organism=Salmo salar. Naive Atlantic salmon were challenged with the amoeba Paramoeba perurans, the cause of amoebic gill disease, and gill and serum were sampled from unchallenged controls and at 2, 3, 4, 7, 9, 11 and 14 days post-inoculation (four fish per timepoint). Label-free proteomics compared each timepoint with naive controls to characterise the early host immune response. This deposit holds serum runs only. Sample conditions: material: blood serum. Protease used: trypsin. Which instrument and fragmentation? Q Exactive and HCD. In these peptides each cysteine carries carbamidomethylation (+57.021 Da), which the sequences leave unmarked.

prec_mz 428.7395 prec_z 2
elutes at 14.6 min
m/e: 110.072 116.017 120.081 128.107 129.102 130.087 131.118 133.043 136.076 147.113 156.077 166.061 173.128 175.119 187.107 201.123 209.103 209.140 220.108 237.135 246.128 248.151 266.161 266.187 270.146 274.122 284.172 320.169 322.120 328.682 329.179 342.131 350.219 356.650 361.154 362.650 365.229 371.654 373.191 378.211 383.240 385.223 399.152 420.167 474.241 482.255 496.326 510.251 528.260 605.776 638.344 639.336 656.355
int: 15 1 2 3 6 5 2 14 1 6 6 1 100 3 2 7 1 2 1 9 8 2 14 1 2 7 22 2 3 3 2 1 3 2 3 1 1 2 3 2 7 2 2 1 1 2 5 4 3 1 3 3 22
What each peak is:
147.113 y1 +K
284.172 y2 +H
383.240 y3 +V
496.326 y4 +I
656.355 y5 +C
328.682 y5^2+
385.223 y6^2+ +L
201.123 b2 +SL
361.154 b3 +C
474.241 b4 +I
129.102 y1-18
130.087 y1-17
266.161 y2-18
365.229 y3-18
320.169 y5-17^2+
173.128 a2
209.140 int VH-28
237.135 int VH
246.128 int LC-28
274.122 int LC
350.219 int IVH
373.191 int CIV
510.251 int CIVH
110.072 immonium H
133.043 immonium C(cam)
Call: SLCIVHK
Reliability: 0.99
Close rivals: none found
Modified residues: only the fixed ones | Molecular formula: C37H65N11O10S | Intensity explained: 83% | Precursor neutral mass: 855.464 Da | Residues whose order the peaks leave open: none